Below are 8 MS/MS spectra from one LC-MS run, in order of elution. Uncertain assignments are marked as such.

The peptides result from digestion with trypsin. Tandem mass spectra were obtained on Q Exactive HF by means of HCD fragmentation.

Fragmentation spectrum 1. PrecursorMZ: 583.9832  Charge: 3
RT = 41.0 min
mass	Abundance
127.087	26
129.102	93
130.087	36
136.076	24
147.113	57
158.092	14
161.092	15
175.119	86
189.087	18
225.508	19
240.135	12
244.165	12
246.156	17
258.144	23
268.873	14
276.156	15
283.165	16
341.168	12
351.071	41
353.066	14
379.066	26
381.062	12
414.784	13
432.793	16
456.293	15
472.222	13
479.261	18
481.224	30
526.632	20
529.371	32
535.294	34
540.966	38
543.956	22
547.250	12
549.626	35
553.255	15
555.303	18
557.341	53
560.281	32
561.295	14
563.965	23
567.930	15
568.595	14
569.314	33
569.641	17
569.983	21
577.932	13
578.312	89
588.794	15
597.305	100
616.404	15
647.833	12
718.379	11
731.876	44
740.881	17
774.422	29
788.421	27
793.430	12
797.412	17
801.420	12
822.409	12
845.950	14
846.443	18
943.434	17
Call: unidentified

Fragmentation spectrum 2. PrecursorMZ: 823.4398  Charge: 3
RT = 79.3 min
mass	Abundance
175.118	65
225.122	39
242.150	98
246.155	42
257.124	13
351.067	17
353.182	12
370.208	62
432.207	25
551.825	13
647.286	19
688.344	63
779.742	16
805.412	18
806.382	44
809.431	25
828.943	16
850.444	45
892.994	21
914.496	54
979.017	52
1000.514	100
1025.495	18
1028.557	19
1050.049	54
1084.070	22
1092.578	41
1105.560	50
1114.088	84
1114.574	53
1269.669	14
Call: LQQVGDK(+43.01)PRPKTLFEPGEMVR, very weak; LQQVGDKPRPK(+43.01)TLFEPGEMVR, very weak
What each peak is for the first candidate: 1000.514 -> y17 2+, 242.150 -> b2, 1114.088 -> y19 2+, 175.118 -> y1, 688.344 -> y6, 370.208 -> b3, 914.496 -> y15 2+, 1050.049 -> y18 2+, 1105.560 -> y19-NH3 2+, 225.122 -> b2-NH3, 828.943 -> y14 2+, 257.124 -> internal QQ, 353.182 -> b3-NH3

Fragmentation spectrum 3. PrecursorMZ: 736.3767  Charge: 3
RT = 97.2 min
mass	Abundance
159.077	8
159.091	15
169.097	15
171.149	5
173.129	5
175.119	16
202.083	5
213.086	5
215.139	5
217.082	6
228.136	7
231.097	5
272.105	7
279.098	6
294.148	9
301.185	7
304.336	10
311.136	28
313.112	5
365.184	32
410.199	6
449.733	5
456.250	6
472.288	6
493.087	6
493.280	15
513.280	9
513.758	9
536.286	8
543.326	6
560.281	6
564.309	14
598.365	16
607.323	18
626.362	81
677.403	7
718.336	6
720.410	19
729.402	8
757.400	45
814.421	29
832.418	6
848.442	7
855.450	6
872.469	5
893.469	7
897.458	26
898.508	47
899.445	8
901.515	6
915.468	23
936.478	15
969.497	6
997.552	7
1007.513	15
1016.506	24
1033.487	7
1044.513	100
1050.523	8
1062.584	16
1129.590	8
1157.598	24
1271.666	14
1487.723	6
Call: RGELGIMGTELNSELAK(+43.01)AM(+15.99)K, strong
What each peak is: 1044.513 -> b10, 626.362 -> b6, 757.400 -> b7, 365.184 -> y3, 814.421 -> b8, 897.458 -> b9-H2O, 1157.598 -> b11, 915.468 -> b9, 720.410 -> y6, 607.323 -> y5, 598.365 -> a6, 936.478 -> y8, 294.148 -> y2, 513.280 -> b5, 513.758 -> b10-H2O 2+, 729.402 -> a7, 1050.523 -> y9, 159.077 -> internal GT, 536.286 -> y4, 228.136 -> internal LN, 301.185 -> y3-CH4SO, 1033.487 -> y9-NH3, 456.250 -> b4, 832.418 -> y7-NH3, 1487.723 -> b14, 217.082 -> internal SE, 472.288 -> y4-CH4SO, 543.326 -> y5-CH4SO, 202.083 -> internal NS, 449.733 -> b9-NH3 2+, 213.086 -> internal TE-H2O, 231.097 -> internal TE

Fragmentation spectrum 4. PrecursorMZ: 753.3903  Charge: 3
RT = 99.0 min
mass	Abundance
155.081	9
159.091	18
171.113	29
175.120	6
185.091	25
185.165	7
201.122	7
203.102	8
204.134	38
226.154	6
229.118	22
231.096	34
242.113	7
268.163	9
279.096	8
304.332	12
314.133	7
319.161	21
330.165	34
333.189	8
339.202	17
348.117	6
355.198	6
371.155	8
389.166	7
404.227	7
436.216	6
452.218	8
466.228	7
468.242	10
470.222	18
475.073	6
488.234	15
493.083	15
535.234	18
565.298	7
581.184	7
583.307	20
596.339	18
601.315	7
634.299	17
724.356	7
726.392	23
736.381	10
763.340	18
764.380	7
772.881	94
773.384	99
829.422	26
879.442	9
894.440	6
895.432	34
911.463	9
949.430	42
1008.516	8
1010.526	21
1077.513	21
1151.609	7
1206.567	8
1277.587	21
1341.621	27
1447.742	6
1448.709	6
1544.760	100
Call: not identified

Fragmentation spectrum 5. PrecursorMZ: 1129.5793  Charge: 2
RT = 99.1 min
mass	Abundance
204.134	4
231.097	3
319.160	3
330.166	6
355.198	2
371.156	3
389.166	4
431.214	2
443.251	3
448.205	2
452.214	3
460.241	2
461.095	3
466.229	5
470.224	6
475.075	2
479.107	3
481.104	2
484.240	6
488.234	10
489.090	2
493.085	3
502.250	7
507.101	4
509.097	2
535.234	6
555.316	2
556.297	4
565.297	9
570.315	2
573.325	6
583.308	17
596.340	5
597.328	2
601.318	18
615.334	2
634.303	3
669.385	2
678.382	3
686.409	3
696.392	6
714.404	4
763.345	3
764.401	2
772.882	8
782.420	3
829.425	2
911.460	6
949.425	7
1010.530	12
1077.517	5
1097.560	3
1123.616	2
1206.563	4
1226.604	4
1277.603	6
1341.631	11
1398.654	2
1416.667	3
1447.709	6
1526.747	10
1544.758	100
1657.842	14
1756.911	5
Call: no peptide assigned

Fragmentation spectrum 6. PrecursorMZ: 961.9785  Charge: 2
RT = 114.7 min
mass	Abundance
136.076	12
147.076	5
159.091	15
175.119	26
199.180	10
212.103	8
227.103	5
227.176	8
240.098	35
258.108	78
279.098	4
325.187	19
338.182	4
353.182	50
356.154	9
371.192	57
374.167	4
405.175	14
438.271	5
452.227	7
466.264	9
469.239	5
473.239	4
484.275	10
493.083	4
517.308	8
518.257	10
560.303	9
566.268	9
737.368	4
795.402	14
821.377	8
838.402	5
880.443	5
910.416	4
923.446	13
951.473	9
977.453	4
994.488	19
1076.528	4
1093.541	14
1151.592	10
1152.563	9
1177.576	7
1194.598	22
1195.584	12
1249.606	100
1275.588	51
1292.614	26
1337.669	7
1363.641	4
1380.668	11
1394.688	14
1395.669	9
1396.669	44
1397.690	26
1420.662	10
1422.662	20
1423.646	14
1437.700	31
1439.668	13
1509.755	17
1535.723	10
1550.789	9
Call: unidentified

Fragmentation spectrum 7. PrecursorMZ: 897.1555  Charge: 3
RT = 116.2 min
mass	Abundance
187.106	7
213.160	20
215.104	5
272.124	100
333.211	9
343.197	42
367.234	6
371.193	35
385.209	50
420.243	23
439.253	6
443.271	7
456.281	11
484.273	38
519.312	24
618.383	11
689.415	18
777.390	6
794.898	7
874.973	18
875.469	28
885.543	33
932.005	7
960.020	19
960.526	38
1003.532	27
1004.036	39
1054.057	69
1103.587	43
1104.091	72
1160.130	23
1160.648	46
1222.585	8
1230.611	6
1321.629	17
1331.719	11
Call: no peptide assigned

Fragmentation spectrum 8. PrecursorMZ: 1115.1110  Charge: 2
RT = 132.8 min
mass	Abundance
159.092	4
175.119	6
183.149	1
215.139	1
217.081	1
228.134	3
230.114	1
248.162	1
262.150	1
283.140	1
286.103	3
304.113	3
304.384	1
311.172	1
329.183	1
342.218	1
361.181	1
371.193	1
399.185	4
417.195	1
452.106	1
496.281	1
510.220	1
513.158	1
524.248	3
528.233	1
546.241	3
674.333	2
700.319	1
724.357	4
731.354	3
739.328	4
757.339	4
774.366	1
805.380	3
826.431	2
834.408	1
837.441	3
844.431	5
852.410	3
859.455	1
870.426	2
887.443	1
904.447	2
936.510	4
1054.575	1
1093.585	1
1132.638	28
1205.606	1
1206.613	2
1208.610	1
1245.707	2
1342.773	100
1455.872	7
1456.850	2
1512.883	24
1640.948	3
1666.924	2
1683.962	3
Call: TDSIEK(+43.01)GLPIPVVITVYADR, strong
What each peak is: 1342.773 -> y12, 1132.638 -> y10, 1512.883 -> y14, 1455.872 -> y13, 175.119 -> y1, 724.357 -> y6, 757.339 -> b7-NH3, 936.510 -> y8, 399.185 -> b4-H2O, 286.103 -> b3-H2O, 837.441 -> y7, 524.248 -> y4, 304.113 -> b3, 546.241 -> b5, 1683.962 -> y15, 1245.707 -> y11, 870.426 -> b8-NH3, 1666.924 -> y15-NH3, 774.366 -> b7, 217.081 -> b2, 887.443 -> b8, 417.195 -> b4, 700.319 -> b6-NH3, 859.455 -> a8, 528.233 -> b5-H2O, 215.139 -> internal IT, 361.181 -> y3